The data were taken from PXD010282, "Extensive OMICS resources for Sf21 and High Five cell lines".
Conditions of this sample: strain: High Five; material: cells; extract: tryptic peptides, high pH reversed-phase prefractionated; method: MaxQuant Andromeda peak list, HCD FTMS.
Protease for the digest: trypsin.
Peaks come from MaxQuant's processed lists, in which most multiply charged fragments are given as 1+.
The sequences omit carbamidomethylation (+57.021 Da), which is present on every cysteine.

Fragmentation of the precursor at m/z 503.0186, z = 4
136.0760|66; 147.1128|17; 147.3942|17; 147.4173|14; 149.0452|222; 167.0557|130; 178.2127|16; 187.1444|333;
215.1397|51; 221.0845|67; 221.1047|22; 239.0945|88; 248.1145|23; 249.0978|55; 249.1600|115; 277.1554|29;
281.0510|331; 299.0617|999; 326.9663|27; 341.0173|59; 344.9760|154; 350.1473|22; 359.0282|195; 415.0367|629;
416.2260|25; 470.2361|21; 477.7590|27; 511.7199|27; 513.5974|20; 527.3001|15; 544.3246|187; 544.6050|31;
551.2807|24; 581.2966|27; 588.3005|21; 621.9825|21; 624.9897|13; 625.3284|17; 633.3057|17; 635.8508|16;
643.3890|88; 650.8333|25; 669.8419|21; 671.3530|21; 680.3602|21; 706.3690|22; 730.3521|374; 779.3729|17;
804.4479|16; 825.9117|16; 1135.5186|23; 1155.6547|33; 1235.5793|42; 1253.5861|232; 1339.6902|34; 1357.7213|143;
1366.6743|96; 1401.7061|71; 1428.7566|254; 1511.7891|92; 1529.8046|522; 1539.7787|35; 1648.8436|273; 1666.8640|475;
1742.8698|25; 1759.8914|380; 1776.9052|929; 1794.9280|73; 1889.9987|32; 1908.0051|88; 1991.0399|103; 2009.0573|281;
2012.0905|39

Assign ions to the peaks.
147.1128 y1 +K | 544.3246 y5 | 643.3890 y6 +V | 1155.6547 y10 | 635.8508 y11²⁺ +D | 1357.7213 y12 +S | 1428.7566 y13 +A | 1529.8046 y14 +T | 1666.8640 y15 +H | 1794.9280 y16 +Q | 1908.0051 y17 +L | 477.7590 y17⁴⁺ | 215.1397 b2 +TL | 1253.5861 b11 | 1366.6743 b12 +L | 527.3001 y5-NH3 | 706.3690 y13-NH3²⁺ | 1511.7891 y14-H2O | 1648.8436 y15-H2O | 1776.9052 y16-H2O | 1889.9987 y17-H2O | 1235.5793 b11-H2O | 187.1444 a2 | 2009.0573 precursor

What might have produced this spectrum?
TLQHTASDRENLVGRPSK (0.99)